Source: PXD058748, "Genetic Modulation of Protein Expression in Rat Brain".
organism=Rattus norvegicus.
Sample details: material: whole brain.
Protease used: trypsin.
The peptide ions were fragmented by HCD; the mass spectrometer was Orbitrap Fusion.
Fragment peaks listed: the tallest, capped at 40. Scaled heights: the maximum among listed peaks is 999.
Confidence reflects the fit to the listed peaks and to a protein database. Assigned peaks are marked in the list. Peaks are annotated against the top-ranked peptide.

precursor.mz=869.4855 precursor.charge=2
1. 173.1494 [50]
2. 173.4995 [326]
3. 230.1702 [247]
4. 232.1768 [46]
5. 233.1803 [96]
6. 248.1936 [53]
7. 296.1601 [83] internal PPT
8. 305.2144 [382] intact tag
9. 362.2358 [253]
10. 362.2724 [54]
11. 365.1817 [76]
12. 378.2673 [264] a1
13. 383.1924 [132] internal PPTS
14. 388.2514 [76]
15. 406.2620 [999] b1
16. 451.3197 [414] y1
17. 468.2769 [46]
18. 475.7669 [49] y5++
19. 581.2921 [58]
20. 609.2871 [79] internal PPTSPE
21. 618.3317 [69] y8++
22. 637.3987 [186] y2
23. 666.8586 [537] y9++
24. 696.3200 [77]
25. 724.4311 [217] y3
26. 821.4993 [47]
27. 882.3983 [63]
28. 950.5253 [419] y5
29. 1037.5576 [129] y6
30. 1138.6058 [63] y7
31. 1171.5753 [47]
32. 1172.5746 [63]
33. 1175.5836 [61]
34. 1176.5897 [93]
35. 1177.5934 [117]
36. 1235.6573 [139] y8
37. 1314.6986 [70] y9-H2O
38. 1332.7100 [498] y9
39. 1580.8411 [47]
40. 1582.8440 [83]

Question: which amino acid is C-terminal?
Lysine, i.e. K.

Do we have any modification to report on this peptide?
Yes, modified as follows: a TMTpro tag on the N-terminus and a TMTpro tag on K10.

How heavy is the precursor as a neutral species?
Evaluating 2 × (m/z − 1.00728) gives 1736.956 Da.

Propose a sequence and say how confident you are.
[TMTpro]-TPPTSPESWK[TMTpro], 99%